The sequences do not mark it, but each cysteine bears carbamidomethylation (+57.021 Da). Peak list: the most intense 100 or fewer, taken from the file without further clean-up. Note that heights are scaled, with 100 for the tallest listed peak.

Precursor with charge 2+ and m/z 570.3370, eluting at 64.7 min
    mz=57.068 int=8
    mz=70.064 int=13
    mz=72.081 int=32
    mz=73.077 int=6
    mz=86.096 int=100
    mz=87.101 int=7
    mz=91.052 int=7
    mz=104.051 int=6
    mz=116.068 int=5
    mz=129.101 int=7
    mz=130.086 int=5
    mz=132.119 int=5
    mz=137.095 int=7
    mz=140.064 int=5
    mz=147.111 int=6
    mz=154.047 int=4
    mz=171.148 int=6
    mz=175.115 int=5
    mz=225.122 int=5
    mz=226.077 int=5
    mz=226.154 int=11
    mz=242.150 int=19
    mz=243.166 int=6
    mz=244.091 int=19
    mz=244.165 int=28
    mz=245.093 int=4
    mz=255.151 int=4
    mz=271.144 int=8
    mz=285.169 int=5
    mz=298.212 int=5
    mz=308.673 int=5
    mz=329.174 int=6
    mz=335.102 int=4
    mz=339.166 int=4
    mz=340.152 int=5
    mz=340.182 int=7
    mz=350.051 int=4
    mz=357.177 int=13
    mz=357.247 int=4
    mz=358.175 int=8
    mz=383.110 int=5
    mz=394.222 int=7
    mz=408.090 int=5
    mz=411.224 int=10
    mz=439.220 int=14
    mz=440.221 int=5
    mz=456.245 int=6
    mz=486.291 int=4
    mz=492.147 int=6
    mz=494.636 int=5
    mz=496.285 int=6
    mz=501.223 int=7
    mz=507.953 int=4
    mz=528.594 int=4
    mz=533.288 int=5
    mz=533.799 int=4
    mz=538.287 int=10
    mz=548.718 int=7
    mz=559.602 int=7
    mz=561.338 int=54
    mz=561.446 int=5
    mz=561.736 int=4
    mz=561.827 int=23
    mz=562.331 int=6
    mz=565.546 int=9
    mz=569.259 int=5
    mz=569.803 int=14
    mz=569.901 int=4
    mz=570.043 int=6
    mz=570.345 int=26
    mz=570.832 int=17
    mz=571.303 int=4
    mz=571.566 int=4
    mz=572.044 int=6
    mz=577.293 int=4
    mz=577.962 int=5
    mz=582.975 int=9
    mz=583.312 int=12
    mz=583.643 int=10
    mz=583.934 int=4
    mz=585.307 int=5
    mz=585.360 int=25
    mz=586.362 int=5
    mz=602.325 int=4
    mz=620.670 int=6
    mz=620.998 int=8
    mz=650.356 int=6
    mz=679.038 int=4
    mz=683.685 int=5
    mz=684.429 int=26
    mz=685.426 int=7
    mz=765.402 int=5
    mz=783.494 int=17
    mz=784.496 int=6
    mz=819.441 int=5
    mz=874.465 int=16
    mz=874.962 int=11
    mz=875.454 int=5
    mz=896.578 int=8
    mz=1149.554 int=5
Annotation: 147.11 (y1) | 244.17 (y2) | 357.25 (y3) | 486.29 (y4) | 585.36 (y5) | 684.43 (y6) | 783.49 (y7) | 896.58 (y8) | 244.09 (b2) | 357.18 (b3) | 456.25 (b4) | 129.10 (y1-H2O) | 130.09 (y1-NH3) | 226.15 (y2-H2O) | 226.08 (b2-H2O) | 339.17 (b3-H2O) | 340.15 (b3-NH3) | 439.22 (b4-NH3) | 538.29 (b5-NH3) | 765.40 (b7-H2O) | 561.34 (parent-H2O++) | 561.83 (parent-NH3++) | 298.21 (internal VVV) | 70.06 (imm(P)) | 72.08 (imm(V)) | 86.10 (imm(L/I)) | 87.10 (imm(L/I) isotope) | 245.09 (b2 isotope) | 440.22 (b4-NH3 isotope) | 562.33 (parent-NH3++ isotope) | 586.36 (y5 isotope) | 784.50 (y7 isotope)
Best match: QDIVVVEIPK - very strong, 99%
Calculated mass: 1138.6598 Da
Explained intensity: 51%

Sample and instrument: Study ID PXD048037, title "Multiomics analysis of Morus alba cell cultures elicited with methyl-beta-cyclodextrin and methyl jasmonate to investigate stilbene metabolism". In terms of species, the sample is from Morus alba. Sample conditions: material: suspension culture cells; extract: total protein, phenol extraction, tryptic digest. Proteolysis was carried out with trypsin. The fragmentation method was CID, and the measurements were made on 6550 iFunnel Q-TOF LC/MS.